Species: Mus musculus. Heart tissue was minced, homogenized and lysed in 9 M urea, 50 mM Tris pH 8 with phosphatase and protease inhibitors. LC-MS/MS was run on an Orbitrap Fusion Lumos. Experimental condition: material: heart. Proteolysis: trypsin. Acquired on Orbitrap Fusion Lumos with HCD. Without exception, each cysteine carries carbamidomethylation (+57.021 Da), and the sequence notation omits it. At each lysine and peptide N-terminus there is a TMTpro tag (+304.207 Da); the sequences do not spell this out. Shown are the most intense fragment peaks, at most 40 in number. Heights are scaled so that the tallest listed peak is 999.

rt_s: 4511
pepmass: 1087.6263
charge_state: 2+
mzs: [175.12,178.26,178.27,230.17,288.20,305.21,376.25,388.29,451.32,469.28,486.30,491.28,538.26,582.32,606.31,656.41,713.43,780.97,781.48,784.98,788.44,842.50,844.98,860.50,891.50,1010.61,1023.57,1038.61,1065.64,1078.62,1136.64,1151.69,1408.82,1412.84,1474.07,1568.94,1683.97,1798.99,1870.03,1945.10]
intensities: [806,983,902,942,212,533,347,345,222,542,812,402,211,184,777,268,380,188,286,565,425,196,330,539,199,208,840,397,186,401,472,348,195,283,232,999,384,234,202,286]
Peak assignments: 175.12 = y1, 288.20 = y2, 486.30 = y4, 656.41 = y6, 713.43 = y7, 860.50 = y8, 1023.57 = y9, 1136.64 = y10, 1568.94 = y11, 784.98 = y11(2+), 1683.97 = y12, 842.50 = y12(2+), 1798.99 = y13, 376.25 = b1, 491.28 = b2, 606.31 = b3, 1038.61 = b4, 1151.69 = b5, 788.44 = b9(2+), 844.98 = b10(2+), 469.28 = y4-NH3, 891.50 = y13-NH3(2+), 1870.03 = b12-NH3, 1010.61 = a4, 1078.62 = prec-H2O(2+), 305.21 = tag ion
Best hit: ADDKIYFGGLPTLR
Estimated confidence: confident, 99%
Chemical formula: C88[13C]14H162N20[15N]4O27 | Theoretical neutral mass: 2173.2392 Da | Precursor mass error: -0.5 ppm | Intensity explained: 68% | Backbone bonds with an ion: 12 of 13 | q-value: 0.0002 | Protein match: Laminin subunit alpha-2 (Lama2, Q60675) | Residues: 2460-2473 | Species: Mus musculus | Observed mass: 2173.238 Da | Stretches of unproven order: P11-T12